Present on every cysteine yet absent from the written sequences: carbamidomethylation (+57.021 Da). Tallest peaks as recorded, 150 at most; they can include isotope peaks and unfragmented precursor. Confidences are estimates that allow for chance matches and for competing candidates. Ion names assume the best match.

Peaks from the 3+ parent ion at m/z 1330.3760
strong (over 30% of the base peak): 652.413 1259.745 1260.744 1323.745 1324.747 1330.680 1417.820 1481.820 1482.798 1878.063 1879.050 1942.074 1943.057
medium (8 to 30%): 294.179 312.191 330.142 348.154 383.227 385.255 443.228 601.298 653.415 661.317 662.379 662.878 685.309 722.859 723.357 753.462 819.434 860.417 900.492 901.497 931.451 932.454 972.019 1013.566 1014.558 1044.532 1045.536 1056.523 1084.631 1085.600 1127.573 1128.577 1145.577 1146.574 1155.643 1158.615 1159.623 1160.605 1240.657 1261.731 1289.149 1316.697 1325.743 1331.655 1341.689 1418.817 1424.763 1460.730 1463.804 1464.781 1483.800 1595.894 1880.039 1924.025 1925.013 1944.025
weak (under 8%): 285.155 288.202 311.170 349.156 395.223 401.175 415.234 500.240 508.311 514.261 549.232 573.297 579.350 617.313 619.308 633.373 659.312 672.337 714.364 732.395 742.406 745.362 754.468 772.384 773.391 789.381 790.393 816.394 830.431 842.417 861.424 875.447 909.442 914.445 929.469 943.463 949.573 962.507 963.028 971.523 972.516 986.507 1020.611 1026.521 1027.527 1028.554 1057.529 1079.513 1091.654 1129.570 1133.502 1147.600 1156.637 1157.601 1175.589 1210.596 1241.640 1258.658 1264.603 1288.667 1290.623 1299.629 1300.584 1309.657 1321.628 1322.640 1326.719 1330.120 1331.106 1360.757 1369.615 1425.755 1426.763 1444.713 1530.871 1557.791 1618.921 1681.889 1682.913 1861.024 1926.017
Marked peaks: 385.255 [y3], 652.413 [y6], 753.462 [y7], 900.492 [y8], 1013.566 [y9], 1084.631 [y10], 1155.643 [y11], 1323.745 [y13], 662.379 [y13(2+)], 1424.763 [y14], 1481.820 [y15], 1942.074 [y19], 971.523 [y19(2+)], 312.191 [b3], 875.447 [b8], 1145.577 [b11], 1258.658 [b12], 1020.611 [y10-CH4SO], 1091.654 [y11-CH4SO], 1259.745 [y13-CH4SO], 1417.820 [y15-CH4SO], 1463.804 [y15-H2O], 1464.781 [y15-NH3], 732.395 [y15-H2O(2+)], 1924.025 [y19-H2O], 962.507 [y19-H2O(2+)], 963.028 [y19-NH3(2+)], 294.179 [b3-H2O], 395.223 [b4-H2O], 508.311 [b5-H2O], 579.350 [b6-H2O], 742.406 [b7-H2O], 1056.523 [b10-H2O], 1127.573 [b11-H2O], 1240.657 [b12-H2O], 1241.640 [b12-NH3], 1341.689 [b13-H2O], 285.155 [int NGL], 311.170 [int PAAA], 330.142 [int PYS-H2O], 348.154 [int PYS], 383.227 [int PTIA], 401.175 [int TQNG], 619.308 [int PYSIGT], 661.317 [int PTIAYD], 349.156 [int PYS 13C], 653.415 [y6 13C], 662.878 [y13(2+) 13C], 754.468 [y7 13C], 901.497 [y8 13C], 972.019 [y19(2+) 13C], 972.516 [y19(2+) 13C2], 1057.529 [b10-H2O 13C], 1128.577 [b11-H2O 13C], 1129.570 [b11-H2O 13C2], 1146.574 [b11 13C], 1156.637 [y11 13C], 1260.744 [y13-CH4SO 13C], 1324.747 [y13 13C], 1325.743 [y13 13C2], 1418.817 [y15-CH4SO 13C], 1425.755 [y14 13C], 1426.763 [y14 13C2], 1925.013 [y19-H2O 13C], 1926.017 [y19-H2O 13C2]
Proposed peptides:
#1 TIPTIAYDQAALTQNGLYLPYSIGTPAAALM[Oxidation]TPGLLPR	90%
Mods: oxidation on M31
Precursor error: +1.1 ppm
Protein match: RRM domain-containing protein (DPMN_063662, A0A9D4CAY4)

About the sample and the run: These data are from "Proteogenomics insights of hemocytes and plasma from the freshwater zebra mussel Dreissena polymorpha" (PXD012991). Sample: Dreissena polymorpha. Protease: trypsin. The experiment used Q Exactive as its mass spectrometer.